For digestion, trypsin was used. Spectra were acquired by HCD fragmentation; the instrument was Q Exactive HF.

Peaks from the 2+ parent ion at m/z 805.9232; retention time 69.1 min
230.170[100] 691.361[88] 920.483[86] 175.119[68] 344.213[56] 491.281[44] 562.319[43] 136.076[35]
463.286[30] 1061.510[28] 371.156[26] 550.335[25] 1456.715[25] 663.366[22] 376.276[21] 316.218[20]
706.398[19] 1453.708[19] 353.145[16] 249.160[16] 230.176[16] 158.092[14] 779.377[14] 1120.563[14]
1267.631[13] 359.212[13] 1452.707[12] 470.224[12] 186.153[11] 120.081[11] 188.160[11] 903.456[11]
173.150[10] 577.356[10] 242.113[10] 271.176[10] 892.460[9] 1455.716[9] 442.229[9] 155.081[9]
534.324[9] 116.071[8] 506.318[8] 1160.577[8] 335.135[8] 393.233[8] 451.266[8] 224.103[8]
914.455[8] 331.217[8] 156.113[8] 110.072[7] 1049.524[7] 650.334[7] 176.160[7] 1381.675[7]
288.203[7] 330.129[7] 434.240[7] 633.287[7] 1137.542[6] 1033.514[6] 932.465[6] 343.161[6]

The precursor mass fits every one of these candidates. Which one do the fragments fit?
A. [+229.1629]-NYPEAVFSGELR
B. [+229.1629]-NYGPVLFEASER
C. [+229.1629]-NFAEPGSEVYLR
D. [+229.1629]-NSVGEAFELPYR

C fits best. b and y ions that find a matching peak: 4 for A, 3 for B, 15 for C and 3 for D.

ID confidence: firm, 99%
Fragment annotation:
| m/z | ion |
|---|---|
| 120.081 | Imm-F |
| 136.076 | Imm-Y |
| 155.081 | int PG |
| 158.092 | y1-NH3 |
| 175.119 | y1 |
| 224.103 | int PGS-H2O |
| 230.170 | cleaved tag |
| 242.113 | int PGS |
| 271.176 | y2-NH3 |
| 288.203 | y2 |
| 316.218 | a1 |
| 344.213 | b1 |
| 371.156 | int EPGS |
| 434.240 | y3-NH3 |
| 451.266 | y3 |
| 463.286 | a2 |
| 470.224 | int PGSEV |
| 491.281 | b2 |
| 534.324 | a3 |
| 550.335 | y4 |
| 562.319 | b3 |
| 633.287 | int PGSEVY |
| 663.366 | a4 |
| 691.361 | b4 |
| 903.456 | y8-NH3 |
| 914.455 | b7-H2O |
| 920.483 | y8 |
| 932.465 | b7 |
| 1033.514 | a8 |
| 1049.524 | y9 |
| 1061.510 | b8 |
| 1120.563 | y10 |
| 1160.577 | b9 |
| 1267.631 | y11 |